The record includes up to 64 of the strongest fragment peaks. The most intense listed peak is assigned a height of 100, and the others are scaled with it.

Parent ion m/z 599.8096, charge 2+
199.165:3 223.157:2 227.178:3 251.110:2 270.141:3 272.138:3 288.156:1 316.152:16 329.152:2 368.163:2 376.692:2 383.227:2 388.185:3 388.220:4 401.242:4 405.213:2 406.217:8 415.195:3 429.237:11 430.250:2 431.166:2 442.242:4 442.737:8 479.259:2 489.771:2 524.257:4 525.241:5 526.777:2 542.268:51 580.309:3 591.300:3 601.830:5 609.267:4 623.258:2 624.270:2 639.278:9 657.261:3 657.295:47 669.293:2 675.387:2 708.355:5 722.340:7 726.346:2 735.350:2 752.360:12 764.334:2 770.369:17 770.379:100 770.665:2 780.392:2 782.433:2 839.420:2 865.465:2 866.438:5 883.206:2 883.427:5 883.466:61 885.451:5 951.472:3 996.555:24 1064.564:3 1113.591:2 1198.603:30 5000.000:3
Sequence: SDIILDHTER [0.99]
Mods: none; Calculated monoisotopic mass: 1197.5990 Da; Share of listed intensity explained: 70%; Cleavages seen: 6 of 9; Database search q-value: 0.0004
Matched peaks: 227.178 (II internal) | 288.156 (a3) | 316.152 (b3) | 329.152 (y5^2) | 376.692 (y6-18^2) | 388.185 (y3-17) | 401.242 (a4) | 405.213 (y3) | 429.237 (b4) | 442.242 (y7^2) | 489.771 (y8-18^2) | 524.257 (y4-18) | 525.241 (y4-17) | 542.268 (y4) | 591.300 (p-17^2) | 639.278 (y5-18) | 657.295 (y5) | 752.360 (y6-18) | 770.379 (y6) | 865.465 (y7-18) | 866.438 (y7-17) | 883.466 (y7) | 996.555 (y8)

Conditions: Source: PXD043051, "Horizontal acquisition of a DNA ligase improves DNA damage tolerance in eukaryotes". The sample originates from Adineta vaga. Conditions of this sample: material: whole animal soluble protein extract. Digestion protease: trypsin. Data were collected on timsTOF Pro.